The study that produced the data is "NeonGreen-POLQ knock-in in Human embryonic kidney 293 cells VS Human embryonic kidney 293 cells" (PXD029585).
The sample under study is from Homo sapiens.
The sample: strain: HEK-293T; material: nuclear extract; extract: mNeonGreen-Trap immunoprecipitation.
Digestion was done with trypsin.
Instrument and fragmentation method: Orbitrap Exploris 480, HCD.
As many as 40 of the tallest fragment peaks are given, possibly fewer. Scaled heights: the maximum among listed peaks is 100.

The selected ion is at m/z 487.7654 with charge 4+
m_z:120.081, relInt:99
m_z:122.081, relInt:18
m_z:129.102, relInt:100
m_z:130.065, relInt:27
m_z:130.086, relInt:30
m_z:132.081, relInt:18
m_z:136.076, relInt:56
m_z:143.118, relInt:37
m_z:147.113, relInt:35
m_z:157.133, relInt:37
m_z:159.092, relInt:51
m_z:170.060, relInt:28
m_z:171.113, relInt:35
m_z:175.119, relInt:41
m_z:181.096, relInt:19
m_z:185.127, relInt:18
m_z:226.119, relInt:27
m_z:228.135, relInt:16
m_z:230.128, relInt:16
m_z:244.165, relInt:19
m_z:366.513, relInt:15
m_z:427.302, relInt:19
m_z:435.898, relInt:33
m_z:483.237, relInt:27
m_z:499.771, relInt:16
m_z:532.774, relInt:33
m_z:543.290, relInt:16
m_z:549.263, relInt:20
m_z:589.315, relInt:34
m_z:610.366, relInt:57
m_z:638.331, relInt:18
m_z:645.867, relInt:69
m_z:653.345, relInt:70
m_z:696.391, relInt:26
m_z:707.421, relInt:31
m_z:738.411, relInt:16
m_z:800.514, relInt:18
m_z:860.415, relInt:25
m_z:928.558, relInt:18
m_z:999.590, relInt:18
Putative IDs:
* WATPTTPGHAQSLSRPLK - 0.90
Monoisotopic mass: 1947.0326 Da
Precursor mass error: -0.1 ppm
Matched intensity: 28%
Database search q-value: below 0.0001
Species: Homo sapiens
Matched peaks: 147.113: y1; 928.558: y8; 999.590: y9; 645.867: y12^2; 696.391: y13^2; 129.102: y1-H2O; 130.086: y1-NH3; 230.128: a2; 159.092: Imm-W